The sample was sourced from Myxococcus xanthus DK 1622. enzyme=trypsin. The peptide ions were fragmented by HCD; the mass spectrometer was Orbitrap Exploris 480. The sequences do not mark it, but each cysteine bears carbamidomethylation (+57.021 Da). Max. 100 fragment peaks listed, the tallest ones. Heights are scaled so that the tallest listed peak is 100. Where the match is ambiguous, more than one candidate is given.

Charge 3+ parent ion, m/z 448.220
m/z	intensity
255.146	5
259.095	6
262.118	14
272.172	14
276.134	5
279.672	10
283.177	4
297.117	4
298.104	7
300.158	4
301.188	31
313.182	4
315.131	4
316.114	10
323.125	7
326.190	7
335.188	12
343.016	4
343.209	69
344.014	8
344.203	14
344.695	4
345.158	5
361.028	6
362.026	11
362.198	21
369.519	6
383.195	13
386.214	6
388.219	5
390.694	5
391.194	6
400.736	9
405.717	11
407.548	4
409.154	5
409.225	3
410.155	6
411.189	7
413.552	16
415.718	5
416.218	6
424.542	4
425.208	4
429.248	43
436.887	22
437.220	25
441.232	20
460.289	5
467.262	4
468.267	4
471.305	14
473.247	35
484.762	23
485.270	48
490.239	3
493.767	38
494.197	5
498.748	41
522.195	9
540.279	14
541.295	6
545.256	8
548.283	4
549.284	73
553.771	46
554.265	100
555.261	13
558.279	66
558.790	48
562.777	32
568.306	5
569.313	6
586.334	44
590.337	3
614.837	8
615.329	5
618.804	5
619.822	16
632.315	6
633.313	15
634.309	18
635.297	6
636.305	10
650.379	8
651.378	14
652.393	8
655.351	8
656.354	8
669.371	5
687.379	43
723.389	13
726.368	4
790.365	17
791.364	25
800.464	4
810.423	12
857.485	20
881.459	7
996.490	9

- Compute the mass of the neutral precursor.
  From (m/z − 1.00728) × 3 we get 1341.638 Da.

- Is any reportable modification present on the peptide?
  No, none.

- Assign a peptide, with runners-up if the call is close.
  AFQDASHLSNPR (prob. 99%)

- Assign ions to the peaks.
  554.265 (y10-NH3++), 553.771 (y10-H2O++), 586.334 (y5), 498.748 (y9++), 473.247 (y4), 562.777 (y10++), 362.198 (y6++), 441.232 (y8++), 272.172 (y2), 723.389 (y6), 810.423 (y7), 405.717 (y7++), 636.305 (y11++), 996.490 (y9), 881.459 (y8), 386.214 (y3), 255.146 (y2-NH3), 315.131 (int. QDA), 424.542 (y11+++), 490.239 (y9-NH3++)
Probable co-eluting peptide: NFM[Oxidation]PSPGK/2 at m/z 447.21, with 262.118 (b2), 301.188 (y3), 388.219 (y4), 409.154 (b3), 485.270 (y5)